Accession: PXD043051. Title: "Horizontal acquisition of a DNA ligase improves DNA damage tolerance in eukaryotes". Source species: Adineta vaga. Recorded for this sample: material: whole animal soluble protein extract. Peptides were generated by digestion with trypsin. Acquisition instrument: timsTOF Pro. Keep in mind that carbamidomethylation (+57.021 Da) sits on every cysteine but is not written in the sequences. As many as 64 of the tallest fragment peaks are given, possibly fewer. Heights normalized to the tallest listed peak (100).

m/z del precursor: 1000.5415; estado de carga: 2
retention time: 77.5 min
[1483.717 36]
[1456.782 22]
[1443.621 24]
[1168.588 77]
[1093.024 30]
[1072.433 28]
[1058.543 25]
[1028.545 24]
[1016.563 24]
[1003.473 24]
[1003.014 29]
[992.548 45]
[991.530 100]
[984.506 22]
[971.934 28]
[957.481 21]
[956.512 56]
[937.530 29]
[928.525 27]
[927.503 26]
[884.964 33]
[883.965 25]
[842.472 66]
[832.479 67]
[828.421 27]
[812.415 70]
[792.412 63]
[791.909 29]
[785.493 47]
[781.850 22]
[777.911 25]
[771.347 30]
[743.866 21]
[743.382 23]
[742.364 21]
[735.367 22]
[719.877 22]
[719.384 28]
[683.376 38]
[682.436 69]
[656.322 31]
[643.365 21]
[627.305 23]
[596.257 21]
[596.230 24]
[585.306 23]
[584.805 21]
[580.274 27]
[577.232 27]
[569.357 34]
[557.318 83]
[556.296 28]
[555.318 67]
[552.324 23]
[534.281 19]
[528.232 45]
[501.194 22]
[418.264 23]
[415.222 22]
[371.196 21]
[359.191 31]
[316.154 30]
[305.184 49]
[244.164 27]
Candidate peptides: {"R(me)WVLLCNPDLSDVIASK": "85%"}
Chemical formula: C89H146N24O26S | Monoisotopic mass: 1999.0561 Da | Precursor error: +6.2 ppm | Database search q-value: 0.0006
Matched peaks: {"y3": 305.184, "y4": 418.264, "int(PDLSD)": 528.232, "b4-NH3": 552.324, "b4": 569.357, "b9^2": 584.805, "b9^2 iso1": 585.306, "b5": 682.436, "y7": 719.384, "b12^2": 742.364, "b13^2": 791.909, "y8": 832.479, "b6": 842.472, "b15^2": 883.965, "b7": 956.512, "precursor-H2O^2": 991.530, "b9": 1168.588, "b12": 1483.717}